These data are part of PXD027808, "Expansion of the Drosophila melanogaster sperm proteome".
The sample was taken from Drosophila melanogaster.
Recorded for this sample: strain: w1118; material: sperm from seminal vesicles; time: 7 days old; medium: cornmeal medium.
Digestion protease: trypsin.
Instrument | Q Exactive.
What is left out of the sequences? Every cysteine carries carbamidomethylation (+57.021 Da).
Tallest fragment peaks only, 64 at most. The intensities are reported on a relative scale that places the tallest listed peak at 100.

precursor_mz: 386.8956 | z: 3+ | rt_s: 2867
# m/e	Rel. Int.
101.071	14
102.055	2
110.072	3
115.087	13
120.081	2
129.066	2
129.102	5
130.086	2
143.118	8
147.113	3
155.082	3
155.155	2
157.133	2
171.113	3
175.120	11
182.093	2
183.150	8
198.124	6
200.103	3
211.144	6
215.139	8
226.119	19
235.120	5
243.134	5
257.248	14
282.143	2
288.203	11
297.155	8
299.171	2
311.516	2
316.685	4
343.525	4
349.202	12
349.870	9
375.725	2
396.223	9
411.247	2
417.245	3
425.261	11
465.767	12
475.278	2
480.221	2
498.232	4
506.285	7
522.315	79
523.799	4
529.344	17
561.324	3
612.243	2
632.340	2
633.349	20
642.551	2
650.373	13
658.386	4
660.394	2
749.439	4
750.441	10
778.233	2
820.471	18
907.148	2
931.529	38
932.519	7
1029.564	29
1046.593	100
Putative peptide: IPQAVQPHLR
Match confidence: 0.99
Other candidates: n/a
Elemental formula: C52H87N17O13; Intensity explained: 37%; Bond coverage: 9 of 9; Taxon: Drosophila melanogaster
Fragment ions: 101.071 (immonium Q); 110.072 (immonium H); 175.120 (y1); 183.150 (a2); 211.144 (b2); 288.203 (y2); 297.155 (internal-PQA); 299.171 (internal-QAV); 349.202 (y9(3+)); 396.223 (internal-PQAV); 425.261 (y3); 522.315 (y4); 633.349 (y5-17); 650.373 (y5); 749.439 (y6); 820.471 (y7)